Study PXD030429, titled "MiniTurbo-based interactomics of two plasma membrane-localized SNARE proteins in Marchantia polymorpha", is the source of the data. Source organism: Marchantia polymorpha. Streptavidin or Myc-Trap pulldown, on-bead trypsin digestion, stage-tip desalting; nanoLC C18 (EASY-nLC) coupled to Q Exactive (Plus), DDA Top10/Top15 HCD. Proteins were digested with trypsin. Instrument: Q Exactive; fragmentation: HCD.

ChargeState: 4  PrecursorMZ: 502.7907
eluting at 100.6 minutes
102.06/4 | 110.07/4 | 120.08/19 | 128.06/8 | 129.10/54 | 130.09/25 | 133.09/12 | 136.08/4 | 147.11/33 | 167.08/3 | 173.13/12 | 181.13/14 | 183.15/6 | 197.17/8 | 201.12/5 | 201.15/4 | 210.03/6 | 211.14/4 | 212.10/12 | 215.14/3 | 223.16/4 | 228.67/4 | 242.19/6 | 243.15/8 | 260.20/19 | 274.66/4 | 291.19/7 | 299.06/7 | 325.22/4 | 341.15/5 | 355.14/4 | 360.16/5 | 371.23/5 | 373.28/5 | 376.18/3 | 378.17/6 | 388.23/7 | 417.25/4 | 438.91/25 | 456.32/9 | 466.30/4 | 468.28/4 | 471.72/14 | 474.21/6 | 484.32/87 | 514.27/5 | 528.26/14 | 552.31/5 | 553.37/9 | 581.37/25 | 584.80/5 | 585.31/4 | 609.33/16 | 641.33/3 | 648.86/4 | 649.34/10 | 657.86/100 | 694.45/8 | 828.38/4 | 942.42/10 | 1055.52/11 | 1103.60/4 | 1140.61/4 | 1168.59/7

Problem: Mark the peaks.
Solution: 102.06 (imm(E)), 129.10 (y1-H2O), 130.09 (y1-NH3), 147.11 (y1), 183.15 (IP-CO internal), 211.14 (IP internal), 212.10 (PN internal), 242.19 (b2), 260.20 (y2), 291.19 (b5++), 341.15 (PNE internal), 371.23 (b3), 373.28 (y3), 438.91 (y11+++), 456.32 (a4), 466.30 (b4-H2O), 484.32 (b4), 552.31 (y9++), 553.37 (a5), 581.37 (b5), 609.33 (y10++), 648.86 (y11-H2O++), 649.34 (y11-NH3++), 657.86 (y11++), 694.45 (b6), 1103.60 (y9)

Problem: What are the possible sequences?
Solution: KIEIPLPNEQSRTEILK
Confidence in the match: 0.99

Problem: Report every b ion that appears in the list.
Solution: b2, b3, b4, b5 and b6.

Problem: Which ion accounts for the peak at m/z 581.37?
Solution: m/z: 581.37 | Ion: b5 | Description: the first 5 residues (KIEIP), charge 1+

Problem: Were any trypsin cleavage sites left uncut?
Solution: No cut occurred after K1 and R12, so the count is 2.